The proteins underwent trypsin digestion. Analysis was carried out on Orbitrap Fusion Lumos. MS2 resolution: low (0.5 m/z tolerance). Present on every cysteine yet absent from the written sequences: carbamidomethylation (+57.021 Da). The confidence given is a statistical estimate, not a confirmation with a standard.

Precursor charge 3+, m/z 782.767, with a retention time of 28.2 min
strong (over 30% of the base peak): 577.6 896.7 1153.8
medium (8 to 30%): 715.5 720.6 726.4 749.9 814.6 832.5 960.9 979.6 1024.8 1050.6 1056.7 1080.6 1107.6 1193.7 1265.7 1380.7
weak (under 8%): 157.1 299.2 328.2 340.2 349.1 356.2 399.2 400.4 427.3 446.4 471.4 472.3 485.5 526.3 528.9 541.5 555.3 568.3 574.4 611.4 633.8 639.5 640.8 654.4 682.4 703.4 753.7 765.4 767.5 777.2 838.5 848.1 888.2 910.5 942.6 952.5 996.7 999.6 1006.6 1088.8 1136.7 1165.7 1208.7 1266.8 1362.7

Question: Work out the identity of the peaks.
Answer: y6 at 715.5 | y7 at 814.6 | y8 at 942.6 | y9 at 999.6 | y10 at 1056.7 | y10++ at 528.9 | y11 at 1153.8 | y11++ at 577.6 | y17++ at 848.1 | y18++ at 896.7 | y19++ at 960.9 | y21++ at 1024.8 | y22++ at 1088.8 | y23+++ at 749.9 | b3 at 299.2 | b4 at 356.2 | b5 at 427.3 | b6 at 555.3 | b9 at 838.5 | b11 at 952.5 | b12 at 1080.6 | b13 at 1193.7 | y11-NH3 at 1136.7 | y22+++ or y14++ at 726.4

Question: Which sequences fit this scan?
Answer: VAQGAKPGEGGQLPGGKVNELIAR
Certainty: 99%

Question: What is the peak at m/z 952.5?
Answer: mz=952.5; ion=b11; description=the first 11 residues (VAQGAKPGEGG), charge 1+

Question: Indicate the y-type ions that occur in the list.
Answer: y6, y7, y8, y9, y10, y11, y17, y18, y19, y21, y22 and y23.

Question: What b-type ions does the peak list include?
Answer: b3, b4, b5, b6, b9, b11, b12 and b13.